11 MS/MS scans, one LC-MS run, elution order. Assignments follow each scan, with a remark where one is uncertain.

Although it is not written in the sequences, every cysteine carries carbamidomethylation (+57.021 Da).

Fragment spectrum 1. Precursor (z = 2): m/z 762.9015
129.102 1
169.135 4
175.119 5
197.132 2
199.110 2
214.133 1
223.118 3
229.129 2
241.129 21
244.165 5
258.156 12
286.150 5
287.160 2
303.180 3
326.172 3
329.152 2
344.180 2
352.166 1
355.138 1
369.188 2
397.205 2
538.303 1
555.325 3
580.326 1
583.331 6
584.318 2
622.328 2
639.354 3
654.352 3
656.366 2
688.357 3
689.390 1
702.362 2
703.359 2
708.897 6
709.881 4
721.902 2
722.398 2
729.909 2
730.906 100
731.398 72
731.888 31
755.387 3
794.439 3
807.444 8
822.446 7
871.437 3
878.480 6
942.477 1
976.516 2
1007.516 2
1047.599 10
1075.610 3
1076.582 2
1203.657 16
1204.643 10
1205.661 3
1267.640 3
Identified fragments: 175.12 is y1 +R | 303.18 is y2 +Q | 703.36 is y6 | 871.44 is y8 +PA | 942.48 is y9 +A | 1267.64 is y12 +PVE | 258.16 is b2 +TR | 583.33 is b5 +PVE | 654.35 is b6 +A | 822.45 is b8 +PA | 976.52 is b10 +PG | 1075.61 is b11 +V | 538.30 is b11++ | 286.15 is y2-NH3 | 639.35 is y6-CH4SO | 807.44 is y8-CH4SO | 878.48 is y9-CH4SO | 241.13 is b2-NH3 | 555.33 is a5 | 1047.60 is a11 | 730.91 is precursor-CH4SO++
First choice: TRPVEAPAPGVM(ox)QR (high, 99%)

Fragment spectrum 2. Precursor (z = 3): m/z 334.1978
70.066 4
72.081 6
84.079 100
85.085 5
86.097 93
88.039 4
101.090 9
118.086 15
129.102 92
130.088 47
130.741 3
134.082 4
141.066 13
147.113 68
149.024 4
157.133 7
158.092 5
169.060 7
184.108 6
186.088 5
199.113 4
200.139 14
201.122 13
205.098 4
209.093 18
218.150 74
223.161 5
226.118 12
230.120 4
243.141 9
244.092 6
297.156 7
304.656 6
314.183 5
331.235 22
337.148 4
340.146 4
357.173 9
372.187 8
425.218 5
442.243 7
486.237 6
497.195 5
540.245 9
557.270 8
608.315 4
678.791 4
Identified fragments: 147.11 is y1 +K | 218.15 is y2 +A | 331.24 is y3 +I | 186.09 is b2 +AN | 314.18 is b3 +K | 442.24 is b4 +Q | 557.27 is b5 +D | 129.10 is y1-H2O | 130.09 is y1-NH3 | 200.14 is y2-H2O | 201.12 is y2-NH3 | 169.06 is b2-NH3 | 297.16 is b3-NH3 | 425.22 is b4-NH3 | 540.25 is b5-NH3 | 158.09 is a2 | 244.09 is int. QD | 372.19 is int. KQD | 86.10 is imm L/I | 88.04 is imm D
First choice: ANKQDLIAK (high, 99%)

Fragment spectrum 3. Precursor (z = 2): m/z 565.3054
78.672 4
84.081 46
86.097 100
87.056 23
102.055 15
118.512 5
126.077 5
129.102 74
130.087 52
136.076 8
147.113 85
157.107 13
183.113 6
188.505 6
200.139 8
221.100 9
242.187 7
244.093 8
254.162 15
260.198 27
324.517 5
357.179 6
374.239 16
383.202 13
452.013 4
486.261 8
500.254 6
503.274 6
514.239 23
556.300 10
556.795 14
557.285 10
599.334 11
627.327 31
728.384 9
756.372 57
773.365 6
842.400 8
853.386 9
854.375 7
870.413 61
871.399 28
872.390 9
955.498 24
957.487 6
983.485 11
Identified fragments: 147.11 is y1 +K | 260.20 is y2 +L | 374.24 is y3 +N | 503.27 is y4 +E | 254.16 is b2 +RP | 383.20 is b3 +E | 514.24 is b4 +M | 627.33 is b5 +L | 756.37 is b6 +E | 870.41 is b7 +N | 983.49 is b8 +L | 129.10 is y1-H2O | 130.09 is y1-NH3 | 242.19 is y2-H2O | 486.26 is y4-NH3 | 599.33 is y5-NH3 | 955.50 is y8-H2O | 853.39 is b7-NH3 | 556.30 is precursor-H2O++ | 556.80 is precursor-NH3++ | 244.09 is int. EN | 357.18 is int. LEN | 84.08 is imm K-NH3 | 86.10 is imm L/I | 87.06 is imm N | 102.06 is imm E
First choice: RPEMLENLK (high, 99%)

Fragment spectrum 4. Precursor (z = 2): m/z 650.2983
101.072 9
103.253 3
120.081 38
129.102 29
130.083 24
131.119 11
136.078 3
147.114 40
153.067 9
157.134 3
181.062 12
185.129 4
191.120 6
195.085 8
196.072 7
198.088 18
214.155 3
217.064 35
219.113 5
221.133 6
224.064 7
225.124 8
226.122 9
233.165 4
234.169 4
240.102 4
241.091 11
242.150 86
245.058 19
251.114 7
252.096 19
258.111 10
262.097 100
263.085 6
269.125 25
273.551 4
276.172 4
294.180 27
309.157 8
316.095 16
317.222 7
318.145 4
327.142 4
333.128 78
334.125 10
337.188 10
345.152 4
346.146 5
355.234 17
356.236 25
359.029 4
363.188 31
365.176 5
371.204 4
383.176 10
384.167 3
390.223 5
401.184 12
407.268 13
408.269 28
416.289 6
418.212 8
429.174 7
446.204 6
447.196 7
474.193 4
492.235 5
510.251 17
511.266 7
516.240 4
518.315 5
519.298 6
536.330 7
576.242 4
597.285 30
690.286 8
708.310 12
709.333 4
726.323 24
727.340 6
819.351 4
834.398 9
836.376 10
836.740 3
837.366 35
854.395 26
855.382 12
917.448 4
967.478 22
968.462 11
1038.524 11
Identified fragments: 147.11 is y1 +K | 363.19 is y3 +TD | 510.25 is y4 +F | 597.29 is y5 +S | 726.32 is y6 +E | 854.40 is y7 +Q | 967.48 is y8 +I | 1038.52 is y9 +A | 333.13 is b3 +M(ox)NA | 446.20 is b4 +I | 129.10 is y1-H2O | 708.31 is y6-H2O | 836.38 is y7-H2O | 837.37 is y7-NH3 | 198.09 is b2-CH4SO | 245.06 is b2-NH3 | 269.13 is b3-CH4SO | 316.10 is b3-NH3 | 429.17 is b4-NH3 | 418.21 is a4 | 101.07 is imm Q | 120.08 is imm F
First choice: M(ox)NAIQESFTDK (high, 99%)

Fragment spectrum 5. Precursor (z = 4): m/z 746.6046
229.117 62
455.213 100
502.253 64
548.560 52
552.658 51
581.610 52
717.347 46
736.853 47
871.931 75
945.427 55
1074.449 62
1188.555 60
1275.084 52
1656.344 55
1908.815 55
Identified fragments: 502.25 is y4 | 1188.56 is y11 | 229.12 is b2 +VE | 945.43 is b9 | 1074.45 is b10 +E | 455.21 is int. PVEE
First choice: VEEGKEDSAEPAPVEEVGGEVESKPEEK (low, 60%)

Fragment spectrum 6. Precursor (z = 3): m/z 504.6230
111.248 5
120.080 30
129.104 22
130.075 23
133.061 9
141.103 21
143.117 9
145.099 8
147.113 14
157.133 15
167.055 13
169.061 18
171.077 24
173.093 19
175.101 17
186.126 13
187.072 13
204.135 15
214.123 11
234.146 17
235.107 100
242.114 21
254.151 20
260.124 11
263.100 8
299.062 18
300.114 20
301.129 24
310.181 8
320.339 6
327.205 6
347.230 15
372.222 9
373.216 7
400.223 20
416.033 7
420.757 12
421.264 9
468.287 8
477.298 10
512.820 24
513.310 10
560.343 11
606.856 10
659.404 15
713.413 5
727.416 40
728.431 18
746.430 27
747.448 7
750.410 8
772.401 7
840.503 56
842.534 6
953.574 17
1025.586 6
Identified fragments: 147.11 is y1 +K | 204.14 is y2 +G | 727.42 is y7 | 840.50 is y8 +I | 420.76 is y8++ | 953.57 is y9 +I | 477.30 is y9++ | 512.82 is y10++ +A | 606.86 is y12++ +ST | 187.07 is b2 +EG | 129.10 is y1-H2O | 400.22 is y4-NH3 | 169.06 is b2-H2O | 242.11 is int. STA-H2O | 260.12 is int. STA
First choice: EGISTAIIGRPNVGK (high, 99%)

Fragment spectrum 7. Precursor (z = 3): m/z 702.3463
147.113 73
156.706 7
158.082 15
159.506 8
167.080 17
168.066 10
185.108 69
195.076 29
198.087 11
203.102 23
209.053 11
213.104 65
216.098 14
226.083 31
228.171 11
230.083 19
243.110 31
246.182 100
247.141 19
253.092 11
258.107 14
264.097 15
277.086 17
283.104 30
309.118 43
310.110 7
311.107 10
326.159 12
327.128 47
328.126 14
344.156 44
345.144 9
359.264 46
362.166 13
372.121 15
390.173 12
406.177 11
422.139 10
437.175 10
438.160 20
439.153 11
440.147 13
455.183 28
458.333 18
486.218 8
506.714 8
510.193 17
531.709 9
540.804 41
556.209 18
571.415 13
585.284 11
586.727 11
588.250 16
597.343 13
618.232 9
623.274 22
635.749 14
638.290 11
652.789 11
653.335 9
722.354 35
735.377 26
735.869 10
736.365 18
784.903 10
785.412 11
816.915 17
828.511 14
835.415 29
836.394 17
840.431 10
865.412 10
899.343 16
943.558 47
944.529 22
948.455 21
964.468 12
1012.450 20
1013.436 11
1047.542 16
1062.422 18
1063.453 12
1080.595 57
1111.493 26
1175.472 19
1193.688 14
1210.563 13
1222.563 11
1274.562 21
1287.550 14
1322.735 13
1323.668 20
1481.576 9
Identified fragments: 147.11 is y1 +K | 246.18 is y2 +V | 359.26 is y3 +I | 458.33 is y4 +V | 571.42 is y5 +L | 828.51 is y7 +QE | 943.56 is y8 +D | 1080.60 is y9 +H | 540.80 is y9++ | 1193.69 is y10 +I | 597.34 is y10++ | 1322.74 is y11 +E | 735.38 is y12++ +M(ox) | 816.92 is y13++ +Y | 345.14 is b3 +ETN | 228.17 is y2-H2O | 327.13 is b3-H2O | 455.18 is b4-H2O | 203.10 is a2 | 344.16 is int. TNQ | 422.14 is int. YM(ox)E-H2O | 440.15 is int. YM(ox)E | 486.22 is int. DQEL | 510.19 is int. HDQE
First choice: ETNQYM(ox)EIHDQELVIVK (high, 99%)

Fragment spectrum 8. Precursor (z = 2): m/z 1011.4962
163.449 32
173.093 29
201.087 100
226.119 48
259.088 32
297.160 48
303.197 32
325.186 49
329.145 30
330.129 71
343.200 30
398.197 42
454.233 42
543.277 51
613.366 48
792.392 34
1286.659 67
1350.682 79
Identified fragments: 792.39 is y8 | 1350.68 is y13 | 201.09 is b2 +AE | 330.13 is b3 +E | 613.37 is y7-CH4SO | 173.09 is a2 | 343.20 is int. AGIT
First choice: AEEAGITPQAYVDGM(ox)AVGVK (fairly high, 90%)

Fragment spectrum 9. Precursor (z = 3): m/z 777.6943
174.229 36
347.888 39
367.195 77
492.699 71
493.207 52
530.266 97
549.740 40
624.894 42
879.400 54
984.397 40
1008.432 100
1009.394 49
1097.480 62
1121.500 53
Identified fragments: 367.20 is y3 +GYK | 530.27 is y4 +Y | 879.40 is y7 +DAY | 1008.43 is y8 +E | 1121.50 is y9 +I | 1097.48 is b9
First choice: LPMVDHM(ox)QEIIEDAYYGYK (low, 45%) or LPM(ox)VDHMQEIIEDAYYGYK (low, 45%)

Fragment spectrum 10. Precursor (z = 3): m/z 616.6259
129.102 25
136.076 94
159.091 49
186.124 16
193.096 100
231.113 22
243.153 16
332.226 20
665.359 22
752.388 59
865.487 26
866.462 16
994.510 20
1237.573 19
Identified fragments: 332.23 is y3 +GKK | 665.36 is y6 +GFE | 752.39 is y7 +S | 994.51 is y9 +EI | 129.10 is y1-H2O | 193.10 is a2 | 186.12 is int. GK | 136.08 is imm Y | 159.09 is imm W
First choice: GYQFDGWEISGFEGKK (fairly high, 90%)

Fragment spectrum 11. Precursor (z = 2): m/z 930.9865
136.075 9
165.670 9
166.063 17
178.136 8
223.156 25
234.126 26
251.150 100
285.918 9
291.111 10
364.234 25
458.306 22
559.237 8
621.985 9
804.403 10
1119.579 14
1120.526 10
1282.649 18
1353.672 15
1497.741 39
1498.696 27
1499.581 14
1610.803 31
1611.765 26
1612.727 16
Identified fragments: 458.31 is y4 | 804.40 is y7 +ACD | 1119.58 is y10 +TTI | 1282.65 is y11 +Y | 1353.67 is y12 +A | 1497.74 is y14 +GS | 1610.80 is y15 +I | 251.15 is b2 +LH | 364.23 is b3 +I | 223.16 is a2 | 136.08 is imm Y
First choice: LHIGSAYTTIACDVLAR (fairly high, 90%)

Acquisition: The study covers Streptococcus pneumoniae TIGR4 and Streptococcus pneumoniae D39. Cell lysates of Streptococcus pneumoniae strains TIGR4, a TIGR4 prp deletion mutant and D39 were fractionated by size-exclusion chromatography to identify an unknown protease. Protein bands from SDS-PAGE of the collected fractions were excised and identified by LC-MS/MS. The sample: strain: TIGR4; genotype: wild type; material: cell lysate; extract: size-exclusion fractions 4-5, >10 kDa, SDS-PAGE band. Enzymatic digestion was performed using trypsin. Source instrument: Q Exactive HF.